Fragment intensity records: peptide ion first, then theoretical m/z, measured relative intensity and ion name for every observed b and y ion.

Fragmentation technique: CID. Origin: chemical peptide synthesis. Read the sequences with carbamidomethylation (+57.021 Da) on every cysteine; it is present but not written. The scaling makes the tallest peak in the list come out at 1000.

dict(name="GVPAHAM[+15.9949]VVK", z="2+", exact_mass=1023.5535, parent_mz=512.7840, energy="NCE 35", peaks=[(147.113, 1, "y1"), (157.097, 3, "b2"), (246.181, 2, "y2"), (254.150, 2, "b3"), (325.187, 3, "b4"), (345.250, 2, "y3"), (350.694, 22, "y6^2+"), (386.213, 2, "y7^2+"), (390.197, 3, "b8^2+"), (434.739, 1000, "y8^2+"), (439.731, 1, "b9^2+"), (462.246, 9, "b5"), (484.273, 1, "y9^2+"), (492.285, 2, "y4"), (533.283, 2, "b6"), (563.322, 17, "y5"), (680.318, 2, "b7"), (700.381, 23, "y6"), (771.418, 10, "y7"), (779.387, 5, "b8"), (868.471, 53, "y8"), (878.455, 14, "b9")])

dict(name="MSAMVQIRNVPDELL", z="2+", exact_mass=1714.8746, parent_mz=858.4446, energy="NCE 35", peaks=[(245.186, 3, "y2"), (290.117, 11, "b3"), (374.229, 7, "y3"), (421.157, 9, "b4"), (459.238, 1, "b8^2+"), (478.264, 1, "y8^2+"), (489.255, 5, "y4"), (516.260, 6, "b9^2+"), (520.226, 17, "b5"), (534.806, 3, "y9^2+"), (565.794, 13, "b10^2+"), (586.308, 625, "y5"), (598.835, 3, "y10^2+"), (614.320, 17, "b11^2+"), (648.284, 25, "b6"), (648.370, 25, "y11^2+"), (671.834, 20, "b12^2+"), (685.377, 27, "y6"), (713.890, 12, "y12^2+"), (736.355, 239, "b13^2+"), (749.408, 12, "y13^2+"), (761.368, 41, "b7"), (792.897, 333, "b14^2+"), (792.924, 333, "y14^2+"), (799.420, 26, "y7"), (917.470, 48, "b8"), (955.521, 117, "y8"), (1031.512, 28, "b9"), (1068.605, 61, "y9"), (1130.581, 1000, "b10"), (1196.663, 78, "y10"), (1227.634, 5, "b11"), (1295.732, 33, "y11"), (1342.661, 14, "b12"), (1426.772, 4, "y12"), (1471.703, 20, "b13"), (1497.809, 1, "y13"), (1584.787, 1, "b14"), (1584.841, 1, "y14")])

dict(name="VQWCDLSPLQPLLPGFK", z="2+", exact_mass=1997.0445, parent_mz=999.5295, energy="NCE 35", peaks=[(294.181, 9, "y2"), (351.203, 24, "y3"), (414.214, 17, "b3"), (448.255, 1000, "y4"), (450.271, 24, "y8^2+"), (555.340, 2, "y10^2+"), (561.340, 103, "y5"), (574.244, 23, "b4"), (655.398, 3, "y12^2+"), (674.424, 19, "y6"), (689.271, 39, "b5"), (712.911, 7, "y13^2+"), (771.476, 987, "y7"), (792.926, 5, "y14^2+"), (802.355, 145, "b6"), (889.387, 218, "b7"), (899.535, 91, "y8"), (986.440, 4, "b8"), (1012.619, 16, "y9"), (1099.524, 83, "b9"), (1109.672, 937, "y10"), (1196.704, 462, "y11"), (1227.583, 548, "b10"), (1309.788, 70, "y12"), (1324.635, 38, "b11"), (1424.815, 65, "y13"), (1437.719, 78, "b12"), (1550.804, 701, "b13"), (1584.845, 39, "y14"), (1647.856, 6, "b14"), (1704.878, 5, "b15"), (1770.925, 24, "y15"), (1851.946, 15, "b16")])

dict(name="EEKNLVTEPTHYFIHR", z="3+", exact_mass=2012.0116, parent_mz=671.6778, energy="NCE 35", peaks=[(213.135, 11, "y3^2+"), (251.119, 3, "b4^2+"), (259.092, 6, "b2"), (312.178, 41, "y2"), (357.195, 18, "b6^2+"), (368.200, 25, "y5^2+"), (387.187, 17, "b3"), (425.262, 77, "y3"), (436.730, 245, "y6^2+"), (472.240, 12, "b8^2+"), (487.254, 50, "y7^2+"), (501.230, 5, "b4"), (535.780, 434, "y8^2+"), (571.290, 25, "b10^2+"), (572.330, 227, "y4"), (614.314, 61, "b5"), (639.820, 73, "b11^2+"), (650.825, 1000, "y10^2+"), (700.359, 781, "y11^2+"), (713.383, 92, "b6"), (721.352, 22, "b12^2+"), (735.394, 238, "y5"), (756.902, 491, "y12^2+"), (794.886, 11, "b13^2+"), (813.923, 811, "y13^2+"), (814.430, 811, "b7"), (851.428, 12, "b14^2+"), (872.453, 90, "y6"), (877.970, 139, "y14^2+"), (919.957, 94, "b15^2+"), (942.492, 7, "y15^2+"), (943.473, 43, "b8"), (973.500, 42, "y7"), (1040.526, 3, "b9"), (1070.553, 88, "y8"), (1141.573, 25, "b10"), (1199.596, 2, "y9"), (1300.643, 9, "y10"), (1701.848, 2, "b14")])

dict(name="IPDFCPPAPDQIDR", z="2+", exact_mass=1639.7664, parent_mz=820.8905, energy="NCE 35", peaks=[(290.146, 8, "y2"), (326.171, 19, "b3"), (403.230, 8, "y3"), (456.233, 4, "y8^2+"), (473.239, 31, "b4"), (504.759, 94, "y9^2+"), (531.289, 79, "y4"), (584.774, 25, "y10^2+"), (633.270, 218, "b5"), (646.315, 4, "y5"), (658.309, 5, "y11^2+"), (730.323, 15, "b6"), (743.368, 172, "y6"), (764.348, 200, "y13^2+"), (814.405, 13, "y7"), (898.413, 77, "b8"), (911.458, 127, "y8"), (995.466, 2, "b9"), (1008.511, 1000, "y9"), (1110.492, 66, "b10"), (1168.542, 153, "y10"), (1238.551, 6, "b11"), (1315.610, 45, "y11"), (1351.635, 7, "b12"), (1430.637, 37, "y12"), (1466.662, 32, "b13"), (1527.690, 5, "y13")])